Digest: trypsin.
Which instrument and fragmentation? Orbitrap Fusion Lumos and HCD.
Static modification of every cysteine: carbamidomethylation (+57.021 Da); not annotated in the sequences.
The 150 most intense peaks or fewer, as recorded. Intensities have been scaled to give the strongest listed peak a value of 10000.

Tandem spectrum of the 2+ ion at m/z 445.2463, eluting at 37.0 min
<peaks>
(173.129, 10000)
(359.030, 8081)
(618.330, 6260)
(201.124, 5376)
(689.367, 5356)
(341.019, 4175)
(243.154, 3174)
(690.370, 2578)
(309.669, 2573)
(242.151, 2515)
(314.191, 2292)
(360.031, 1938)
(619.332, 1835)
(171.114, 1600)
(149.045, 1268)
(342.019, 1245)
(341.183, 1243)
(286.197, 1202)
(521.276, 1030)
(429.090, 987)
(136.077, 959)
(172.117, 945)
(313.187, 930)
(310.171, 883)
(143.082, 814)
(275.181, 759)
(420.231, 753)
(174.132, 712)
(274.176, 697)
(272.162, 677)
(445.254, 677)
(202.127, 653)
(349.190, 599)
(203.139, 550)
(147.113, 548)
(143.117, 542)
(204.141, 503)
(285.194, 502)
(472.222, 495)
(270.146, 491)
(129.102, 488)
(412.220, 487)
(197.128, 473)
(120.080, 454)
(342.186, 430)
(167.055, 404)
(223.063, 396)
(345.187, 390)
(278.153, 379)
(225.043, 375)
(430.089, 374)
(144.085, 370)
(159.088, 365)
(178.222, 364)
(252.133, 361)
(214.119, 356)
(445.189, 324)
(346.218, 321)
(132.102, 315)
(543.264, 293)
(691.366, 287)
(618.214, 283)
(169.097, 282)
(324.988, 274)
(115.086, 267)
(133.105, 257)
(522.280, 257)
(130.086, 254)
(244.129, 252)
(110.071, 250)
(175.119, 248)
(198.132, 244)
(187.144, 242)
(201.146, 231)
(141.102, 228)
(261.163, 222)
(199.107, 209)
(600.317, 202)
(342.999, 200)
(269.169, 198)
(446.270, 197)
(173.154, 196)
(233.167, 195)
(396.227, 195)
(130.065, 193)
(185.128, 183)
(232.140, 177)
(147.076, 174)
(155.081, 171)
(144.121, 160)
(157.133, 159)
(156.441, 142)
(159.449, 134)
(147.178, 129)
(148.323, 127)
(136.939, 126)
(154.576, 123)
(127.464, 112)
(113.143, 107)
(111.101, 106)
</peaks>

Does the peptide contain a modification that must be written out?
No, none to report.

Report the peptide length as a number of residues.
Residue count: 9.

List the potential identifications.
SLAPTAAMK - confident

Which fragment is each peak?
173.129 (a2), 618.330 (y6), 201.124 (b2), 689.367 (y7), 690.370 (y7 isotope), 309.669 (y6^2+), 619.332 (y6 isotope), 171.114 (internal PT-CO), 341.183 (internal APTA), 521.276 (y5), 310.171 (y6^2+ isotope), 143.082 (internal AA), 420.231 (y4), 174.132 (a2 isotope), 272.162 (b3), 202.127 (b2 isotope), 349.190 (y3), 147.113 (y1), 472.222 (internal PTAAM), 270.146 (internal APT), 129.102 (y1-H2O), 342.186 (internal APTA isotope), 345.187 (y7^2+), 278.153 (y2), 252.133 (y5-H2O^2+), 169.097 (internal AP), 115.086 (internal AA-CO), 522.280 (y5 isotope), 130.086 (y1-NH3), 244.129 (internal TAA), 141.102 (internal AP-CO), 199.107 (internal PT), 600.317 (y6-H2O), 185.128 (internal LA), 157.133 (internal LA-CO)

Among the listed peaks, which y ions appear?
y1, y2, y3, y4, y5, y6 and y7.